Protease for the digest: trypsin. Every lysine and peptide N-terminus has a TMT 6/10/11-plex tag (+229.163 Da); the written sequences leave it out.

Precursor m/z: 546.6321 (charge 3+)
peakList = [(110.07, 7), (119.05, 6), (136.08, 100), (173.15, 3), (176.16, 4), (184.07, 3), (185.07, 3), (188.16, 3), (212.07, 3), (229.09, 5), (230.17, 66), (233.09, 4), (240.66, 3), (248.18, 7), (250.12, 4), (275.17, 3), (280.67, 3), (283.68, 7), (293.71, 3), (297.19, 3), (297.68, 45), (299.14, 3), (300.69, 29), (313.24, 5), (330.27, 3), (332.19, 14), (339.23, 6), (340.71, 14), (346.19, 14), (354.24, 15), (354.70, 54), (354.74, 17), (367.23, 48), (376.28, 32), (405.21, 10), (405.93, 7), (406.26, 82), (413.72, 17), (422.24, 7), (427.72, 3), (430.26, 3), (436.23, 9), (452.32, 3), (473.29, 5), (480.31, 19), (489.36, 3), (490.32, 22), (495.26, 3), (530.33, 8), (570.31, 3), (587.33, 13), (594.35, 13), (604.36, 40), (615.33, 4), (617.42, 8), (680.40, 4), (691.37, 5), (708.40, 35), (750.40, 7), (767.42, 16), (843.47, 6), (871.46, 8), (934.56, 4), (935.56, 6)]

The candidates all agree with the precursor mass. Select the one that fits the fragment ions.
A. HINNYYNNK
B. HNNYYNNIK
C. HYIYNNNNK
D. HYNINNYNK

A, that is, HINNYYNNK.

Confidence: 99%
Annotation:
m/z 110.07: Imm-H
m/z 136.08: Imm-Y
m/z 229.09: internal NN
m/z 230.17: tag ion
m/z 240.66: b2++
m/z 297.68: b3++
m/z 339.23: a1
m/z 346.19: b4-NH3++
m/z 354.70: b4++
m/z 367.23: b1
m/z 376.28: y1
m/z 427.72: b5-NH3++
m/z 436.23: b5++
m/z 452.32: a2
m/z 473.29: y2-NH3
m/z 480.31: b2
m/z 490.32: y2
m/z 587.33: y3-NH3
m/z 594.35: b3
m/z 604.36: y3
m/z 680.40: a4
m/z 691.37: b4-NH3
m/z 708.40: b4
m/z 750.40: y4-NH3
m/z 767.42: y4
m/z 843.47: a5
m/z 871.46: b5